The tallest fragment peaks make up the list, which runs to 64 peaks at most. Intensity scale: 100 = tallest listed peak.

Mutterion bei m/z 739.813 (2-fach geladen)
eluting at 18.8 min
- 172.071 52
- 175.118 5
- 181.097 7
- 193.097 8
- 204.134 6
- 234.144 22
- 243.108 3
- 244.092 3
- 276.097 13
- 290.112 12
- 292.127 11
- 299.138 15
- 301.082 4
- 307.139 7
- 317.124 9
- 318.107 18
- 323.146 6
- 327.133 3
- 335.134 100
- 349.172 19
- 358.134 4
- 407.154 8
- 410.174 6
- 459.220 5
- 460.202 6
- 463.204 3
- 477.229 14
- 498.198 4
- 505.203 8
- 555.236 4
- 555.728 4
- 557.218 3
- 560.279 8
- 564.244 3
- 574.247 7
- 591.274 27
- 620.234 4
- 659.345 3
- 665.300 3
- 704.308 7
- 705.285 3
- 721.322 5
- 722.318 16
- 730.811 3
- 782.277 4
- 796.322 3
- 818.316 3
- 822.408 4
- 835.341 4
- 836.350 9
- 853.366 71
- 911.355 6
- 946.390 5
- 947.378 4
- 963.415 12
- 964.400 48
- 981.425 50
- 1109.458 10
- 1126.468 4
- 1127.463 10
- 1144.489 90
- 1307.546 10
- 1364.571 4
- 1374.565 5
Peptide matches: {"NGYYQDFNQDSK": 0.99}
Mods: none | Molecular formula: C64H87N17O24 | Theoretical neutral mass: 1477.6110 Da | Bond coverage: 9 of 11 | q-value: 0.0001 | Order not fixed by the main ion series: D6-F7, S11-K12
Matched peaks:
mz,ion
172.07,b2
234.14,y2
243.11,int(NQ)
244.09,int(QD)
292.13,int(YQ)
299.14,int(YY-CO)
307.14,a3
317.12,b3-H2O
318.11,b3-NH3
327.13,int(YY)
335.13,b3
349.17,y3
358.13,int(NQD)
407.15,int(YQD)
459.22,y4-H2O
460.20,y4-NH3
477.23,y4
498.20,b4
505.20,int(QDFN)
574.25,y5-NH3
591.27,y5
730.81,parent-H2O++
853.37,y7
963.42,y8-H2O
964.40,y8-NH3
981.43,y8
1126.47,y9-H2O
1127.46,y9-NH3
1144.49,y9
1307.55,y10
1364.57,y11

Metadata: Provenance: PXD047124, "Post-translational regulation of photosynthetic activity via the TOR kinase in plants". The origin of the sample is Nicotiana benthamiana. Sample conditions: material: leaf; treatment: biotin labelling; extract: streptavidin enrichment of biotinylated proteins. The proteins were cleaved with trypsin. The measurements used Q Exactive as the mass spectrometer and HCD for fragmentation.